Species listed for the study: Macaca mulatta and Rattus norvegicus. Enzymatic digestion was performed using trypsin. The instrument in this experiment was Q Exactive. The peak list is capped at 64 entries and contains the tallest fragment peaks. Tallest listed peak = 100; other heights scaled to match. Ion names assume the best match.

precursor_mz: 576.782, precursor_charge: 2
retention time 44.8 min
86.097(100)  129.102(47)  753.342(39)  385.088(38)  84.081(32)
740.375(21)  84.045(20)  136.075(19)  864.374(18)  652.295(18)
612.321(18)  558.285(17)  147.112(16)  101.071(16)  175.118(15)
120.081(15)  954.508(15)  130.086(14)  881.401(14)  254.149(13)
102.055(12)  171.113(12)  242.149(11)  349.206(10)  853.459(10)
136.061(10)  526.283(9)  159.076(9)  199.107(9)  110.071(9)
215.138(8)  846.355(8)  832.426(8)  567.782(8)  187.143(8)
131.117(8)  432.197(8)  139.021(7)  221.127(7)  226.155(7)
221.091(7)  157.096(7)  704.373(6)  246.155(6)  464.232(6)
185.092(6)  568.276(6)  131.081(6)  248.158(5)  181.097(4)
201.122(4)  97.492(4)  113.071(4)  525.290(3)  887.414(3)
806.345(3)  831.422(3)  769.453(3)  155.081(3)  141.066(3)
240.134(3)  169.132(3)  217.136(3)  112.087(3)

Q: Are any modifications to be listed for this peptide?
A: Modifications to report: none.

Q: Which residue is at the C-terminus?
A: That is lysine (K).

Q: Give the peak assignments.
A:
ion	m/z
immonium Q-NH3	84.045
immonium K-NH3	84.081
immonium L/I	86.097
immonium Q	101.071
y1-H2O	129.102
y1-NH3	130.086
a2	131.081
b2-H2O	141.066
y1	147.112
b2	159.076
y2	248.158
b3-H2O	254.149
y3	349.206
y8-H2O++	432.197
y4	464.232
b6	558.285
y6	652.295
y7	753.342
y8-NH3	864.374
y8	881.401

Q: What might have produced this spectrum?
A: GTIQTGMDTTK - 0.99
Likely interfering peptide: TPTLQSHNVR (2+, m/z 576.81): y1 175.118, b2 199.107, y4 525.290, y5 612.321, y6 740.375, y7 853.459, y8 954.508